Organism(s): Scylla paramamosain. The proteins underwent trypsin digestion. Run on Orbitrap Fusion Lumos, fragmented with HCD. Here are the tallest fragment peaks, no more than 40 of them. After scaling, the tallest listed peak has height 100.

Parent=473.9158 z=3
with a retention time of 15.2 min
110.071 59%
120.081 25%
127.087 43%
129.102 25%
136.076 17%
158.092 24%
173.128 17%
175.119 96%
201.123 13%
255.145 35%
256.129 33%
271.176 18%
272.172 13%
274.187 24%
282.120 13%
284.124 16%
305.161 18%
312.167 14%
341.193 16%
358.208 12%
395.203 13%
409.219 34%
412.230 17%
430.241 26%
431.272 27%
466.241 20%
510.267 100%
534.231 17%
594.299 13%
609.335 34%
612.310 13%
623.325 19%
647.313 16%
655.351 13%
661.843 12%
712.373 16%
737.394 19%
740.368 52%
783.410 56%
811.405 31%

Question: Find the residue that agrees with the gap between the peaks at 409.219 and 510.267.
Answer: Peak-to-peak difference 101.048; matches threonine (T), residue mass 101.048.

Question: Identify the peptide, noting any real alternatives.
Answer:
1. PSRPSSAGAVTSFR	0.99

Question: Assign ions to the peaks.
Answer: 120.081 (imm F), 158.092 (y1-17), 173.128 (int VT-28), 175.119 (y1), 201.123 (int VT), 305.161 (y2-17), 341.193 (b3), 409.219 (y3), 510.267 (y4), 594.299 (b6-18), 609.335 (y5), 612.310 (b6), 661.843 (y13^2), 712.373 (a8), 737.394 (y7), 740.368 (b8), 783.410 (a9), 811.405 (b9)

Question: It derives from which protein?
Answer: Uncharacterized protein (O3P69_008633, A0AAW0SKX3), residues 615 to 628 (not unique: other genes encoding it, 1).